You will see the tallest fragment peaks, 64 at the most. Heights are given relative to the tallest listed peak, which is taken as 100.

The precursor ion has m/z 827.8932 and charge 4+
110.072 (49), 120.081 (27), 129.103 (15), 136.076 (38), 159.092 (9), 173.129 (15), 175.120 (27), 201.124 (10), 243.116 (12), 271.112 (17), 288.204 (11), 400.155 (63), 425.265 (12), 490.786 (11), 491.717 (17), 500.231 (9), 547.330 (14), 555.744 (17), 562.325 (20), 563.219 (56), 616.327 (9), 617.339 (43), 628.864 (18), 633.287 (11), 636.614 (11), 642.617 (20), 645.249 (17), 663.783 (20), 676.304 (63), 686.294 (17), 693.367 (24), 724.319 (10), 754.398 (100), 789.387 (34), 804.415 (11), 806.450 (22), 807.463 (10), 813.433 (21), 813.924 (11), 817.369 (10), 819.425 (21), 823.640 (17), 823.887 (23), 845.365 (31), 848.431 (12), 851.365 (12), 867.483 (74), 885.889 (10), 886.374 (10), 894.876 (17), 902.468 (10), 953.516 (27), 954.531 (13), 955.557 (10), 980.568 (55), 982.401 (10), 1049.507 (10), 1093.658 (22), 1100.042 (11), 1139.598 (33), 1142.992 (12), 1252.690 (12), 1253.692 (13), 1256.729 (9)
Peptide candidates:
1. ERDEDSLHQTDLFDSHMLWFLMHHLR (99%)
Chemical formula: C146H214N42O43S2; Monoisotopic mass: 3307.5291 Da; Mass error: +4.4 ppm; Matched intensity: 38%; Bond coverage: 17 of 25; Measured neutral mass: 3307.544 Da; Residues the ladder does not order: E1-D5, S6-L7, L12-D14, S15-H16
What each peak is: imm(H) = 110.072 | imm(F) = 120.081 | imm(W) = 159.092 | y1 = 175.120 | y2 = 288.204 | y3 = 425.265 | b8^2+ = 491.717 | b9^2+ = 555.744 | y4 = 562.325 | b16^3+ = 642.617 | b5 = 645.249 | b11^2+ = 663.783 | b17^3+ = 686.294 | y5 = 693.367 | y12^2+ = 804.415 | y6 = 806.450 | a7 = 817.369 | precursor-NH3^4+ = 823.640 | precursor-NH3^4+ 13C = 823.887 | b7 = 845.365 | b14^2+ = 851.365 | b15-H2O^2+ = 885.889 | b15-NH3^2+ = 886.374 | y7 = 953.516 | y16^2+ = 1049.507 | y17^2+ = 1100.042 | y8 = 1139.598 | y9 = 1252.690 | y9 13C = 1253.692

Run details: The analysed material came from Homo sapiens. Enzymatic digestion was performed using trypsin. Fragmentation mode: HCD.